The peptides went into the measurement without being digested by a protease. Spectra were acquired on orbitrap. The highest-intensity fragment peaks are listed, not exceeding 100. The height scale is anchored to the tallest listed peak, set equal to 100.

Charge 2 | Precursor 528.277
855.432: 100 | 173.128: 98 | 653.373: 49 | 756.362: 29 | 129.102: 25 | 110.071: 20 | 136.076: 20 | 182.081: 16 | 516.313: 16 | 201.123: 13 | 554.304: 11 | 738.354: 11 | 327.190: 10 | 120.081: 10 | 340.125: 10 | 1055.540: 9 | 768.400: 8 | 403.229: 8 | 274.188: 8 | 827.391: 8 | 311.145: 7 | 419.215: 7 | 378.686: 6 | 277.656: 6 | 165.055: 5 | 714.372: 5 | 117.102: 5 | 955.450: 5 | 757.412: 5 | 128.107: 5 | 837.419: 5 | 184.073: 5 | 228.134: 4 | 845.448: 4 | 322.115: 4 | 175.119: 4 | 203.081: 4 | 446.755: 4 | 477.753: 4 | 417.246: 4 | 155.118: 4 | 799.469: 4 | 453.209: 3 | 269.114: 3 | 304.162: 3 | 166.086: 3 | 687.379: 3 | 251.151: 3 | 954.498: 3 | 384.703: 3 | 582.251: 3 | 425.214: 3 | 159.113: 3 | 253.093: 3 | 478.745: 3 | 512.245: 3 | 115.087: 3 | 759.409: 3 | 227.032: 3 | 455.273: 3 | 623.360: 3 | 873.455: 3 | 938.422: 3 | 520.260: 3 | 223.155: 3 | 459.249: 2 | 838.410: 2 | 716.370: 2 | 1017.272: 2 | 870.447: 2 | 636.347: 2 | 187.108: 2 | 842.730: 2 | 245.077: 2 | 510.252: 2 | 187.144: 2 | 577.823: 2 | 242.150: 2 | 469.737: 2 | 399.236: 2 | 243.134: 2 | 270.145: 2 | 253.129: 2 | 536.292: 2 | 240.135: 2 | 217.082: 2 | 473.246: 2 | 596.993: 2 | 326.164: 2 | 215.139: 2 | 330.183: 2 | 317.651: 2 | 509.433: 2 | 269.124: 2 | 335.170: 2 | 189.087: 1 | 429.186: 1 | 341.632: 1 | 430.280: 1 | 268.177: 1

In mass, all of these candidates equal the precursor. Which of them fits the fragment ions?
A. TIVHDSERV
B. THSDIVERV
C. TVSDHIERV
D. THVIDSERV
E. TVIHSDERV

C.

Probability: 99%
Labelled peaks: 855.432 y7, 173.128 a2, 653.373 y5, 110.071 imm. H, 516.313 y4, 201.123 b2, 327.190 y5 2+, 340.125 int(SDH), 768.400 y6, 403.229 y3, 274.188 y2, 419.215 y7-H2O 2+, 837.419 y7-H2O, 322.115 int(SDH-H2O), 477.753 y8 2+, 453.209 int(SDHI), 251.151 int(HI), 954.498 y8, 384.703 y6 2+, 159.113 int(VS-CO), 253.093 int(DH), 223.155 int(HI-CO), 838.410 y7-NH3, 636.347 y5-NH3, 187.108 int(VS), 469.737 b8 2+, 399.236 int(IER), 243.134 int(IE), 270.145 b3-H2O, 536.292 int(HIER), 215.139 int(IE-CO)